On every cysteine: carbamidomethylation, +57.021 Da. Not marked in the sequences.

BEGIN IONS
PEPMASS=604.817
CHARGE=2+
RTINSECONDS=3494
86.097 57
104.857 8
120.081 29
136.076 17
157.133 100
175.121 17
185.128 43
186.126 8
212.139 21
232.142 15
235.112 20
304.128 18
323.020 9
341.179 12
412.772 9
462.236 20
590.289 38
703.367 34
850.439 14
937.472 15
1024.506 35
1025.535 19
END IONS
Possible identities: {"AISSFIQTEGR": 0.65, "ALSSFIQTEGR": 0.35}
The I/L forms fit the peaks equally well.
Precursor neutral mass: 1207.619 Da
Assignments, assuming the first: 157.133 a2+ | 86.097 imm L/I | 185.128 b2+ | 590.289 y5+ | 1024.506 y9+ | 703.367 y6+ | 120.081 imm F | 462.236 y4+ | 175.121 y1+ | 232.142 y2+ | 937.472 y8+ | 850.439 y7+ | 341.179 b4-H2O+

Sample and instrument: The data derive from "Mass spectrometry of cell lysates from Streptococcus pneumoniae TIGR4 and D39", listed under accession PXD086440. The study's record names Streptococcus pneumoniae TIGR4 and Streptococcus pneumoniae D39. Experimental condition: strain: TIGR4; genotype: wild type; material: cell lysate; extract: size-exclusion fractions 4-5, >10 kDa, SDS-PAGE band. Protein digestion was performed with trypsin. The mass spectrometer was Q Exactive HF.